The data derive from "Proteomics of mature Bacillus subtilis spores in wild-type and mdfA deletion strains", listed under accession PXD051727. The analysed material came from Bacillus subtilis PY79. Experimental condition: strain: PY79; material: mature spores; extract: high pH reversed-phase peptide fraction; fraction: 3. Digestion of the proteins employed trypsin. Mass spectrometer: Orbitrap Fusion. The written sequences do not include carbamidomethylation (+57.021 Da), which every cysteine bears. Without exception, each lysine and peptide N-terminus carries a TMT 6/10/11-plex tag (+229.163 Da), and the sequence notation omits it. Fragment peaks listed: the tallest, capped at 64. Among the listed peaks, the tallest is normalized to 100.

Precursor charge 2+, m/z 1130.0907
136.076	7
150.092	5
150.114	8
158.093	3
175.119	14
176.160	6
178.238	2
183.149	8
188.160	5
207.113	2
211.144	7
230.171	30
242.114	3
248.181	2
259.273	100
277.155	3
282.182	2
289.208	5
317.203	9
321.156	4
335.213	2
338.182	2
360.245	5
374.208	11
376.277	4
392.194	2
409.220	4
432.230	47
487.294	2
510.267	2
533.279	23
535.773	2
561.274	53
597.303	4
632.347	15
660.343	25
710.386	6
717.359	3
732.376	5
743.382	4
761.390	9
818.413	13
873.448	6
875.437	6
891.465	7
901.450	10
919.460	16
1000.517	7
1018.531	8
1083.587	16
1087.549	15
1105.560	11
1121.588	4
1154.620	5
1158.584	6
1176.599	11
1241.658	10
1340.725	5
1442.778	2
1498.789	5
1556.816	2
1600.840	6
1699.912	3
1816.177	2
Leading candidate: SDEVTGTVSAPIYLSTAYR (near certain, 99%)
Modifications: only the fixed ones; Elemental formula: C97[13C]4H160N23[15N]O34; Mass error: +1.6 ppm; Matched intensity: 72%; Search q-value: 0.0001; Organism: Bacillus subtilis; Residues whose order the peaks leave open: P11-I12
Annotated peaks: b(3) (561.274) | b(2) (432.230) | tag ion (230.171) | b(4) (660.343) | a(3) (533.279) | y(9) (1083.587) | b(7) (919.460) | a(4) (632.347) | b(9)-H2O (1087.549) | y(1) (175.119) | b(6) (818.413) | int. PIY (374.208) | b(9) (1105.560) | b(10) (1176.599) | b(7)-H2O (901.450) | y(11) (1241.658) | b(1) (317.203) | b(5) (761.390) | int. PI-CO (183.149) | b(8) (1018.531) | int. PI (211.144) | b(8)-H2O (1000.517) | imm Y (136.076) | a(7) (891.465) | y(7) (873.448) | y(6) (710.386) | b(10)-H2O (1158.584) | a(1) (289.208) | y(12) (1340.725) | y(10) (1154.620) | y(14) (1498.789) | y(2)-NH3 (321.156) | y(3) (409.220) | y(5) (597.303) | precursor-NH3++ (1121.588) | b(5)-H2O (743.382) | y(1)-NH3 (158.093) | int. IY (277.155) | y(2) (338.182) | int. PIYL (487.294) | int. API (282.182) | y(4) (510.267) | y(3)-NH3 (392.194)